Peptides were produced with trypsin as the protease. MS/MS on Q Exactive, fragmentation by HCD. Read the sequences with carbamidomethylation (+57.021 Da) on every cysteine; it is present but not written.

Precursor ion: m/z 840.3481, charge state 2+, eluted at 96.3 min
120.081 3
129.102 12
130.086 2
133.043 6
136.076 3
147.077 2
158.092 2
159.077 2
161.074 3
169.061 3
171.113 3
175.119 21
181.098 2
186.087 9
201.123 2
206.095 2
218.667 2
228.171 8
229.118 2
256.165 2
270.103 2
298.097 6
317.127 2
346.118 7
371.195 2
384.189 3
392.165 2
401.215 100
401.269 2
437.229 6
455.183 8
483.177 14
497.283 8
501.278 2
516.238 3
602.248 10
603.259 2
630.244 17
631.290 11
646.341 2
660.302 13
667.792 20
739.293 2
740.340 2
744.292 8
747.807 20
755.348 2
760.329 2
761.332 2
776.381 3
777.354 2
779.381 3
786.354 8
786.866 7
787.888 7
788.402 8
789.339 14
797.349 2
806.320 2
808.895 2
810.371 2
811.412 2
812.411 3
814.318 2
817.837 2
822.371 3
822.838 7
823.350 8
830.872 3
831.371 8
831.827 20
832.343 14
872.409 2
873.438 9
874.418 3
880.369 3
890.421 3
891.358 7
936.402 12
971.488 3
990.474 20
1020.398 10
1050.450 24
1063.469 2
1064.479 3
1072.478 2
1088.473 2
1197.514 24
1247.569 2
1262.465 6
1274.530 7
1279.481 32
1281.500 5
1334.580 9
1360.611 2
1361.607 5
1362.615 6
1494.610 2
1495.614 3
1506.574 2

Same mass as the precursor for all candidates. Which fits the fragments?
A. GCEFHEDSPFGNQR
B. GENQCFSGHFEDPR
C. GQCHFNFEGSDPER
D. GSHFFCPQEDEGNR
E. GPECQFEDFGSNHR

Answer C: GQCHFNFEGSDPER. Matched ions (b and y): 1 for A, 2 for B, 20 for C, 1 for D and 1 for E.

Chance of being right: 99%
Annotation:
y(3) 401.22
b(11) 1279.48
y(9) 1050.45
y(10) 1197.51
y(1) 175.12
y(11)²⁺ 667.79
prec-NH3²⁺ 831.83
y(12)²⁺ 747.81
b(5) 630.24
y(7) 789.34
b(4) 483.18
y(6) 660.30
y(8) 936.40
b(8) 1020.40
a(5) 602.25
y(11) 1334.58
b(2) 186.09
a(4) 455.18
b(6) 744.29
b(3) 346.12
b(7) 891.36
b(11)-NH3 1262.47
internal CH 298.10
immonium C(cam) 133.04
y(12) isotope 1495.61
immonium F 120.08
y(3)-NH3 384.19
y(4) 516.24
b(2)-NH3 169.06
y(12) 1494.61
a(2) 158.09
internal CH-CO 270.10
y(12)-NH3²⁺ 739.29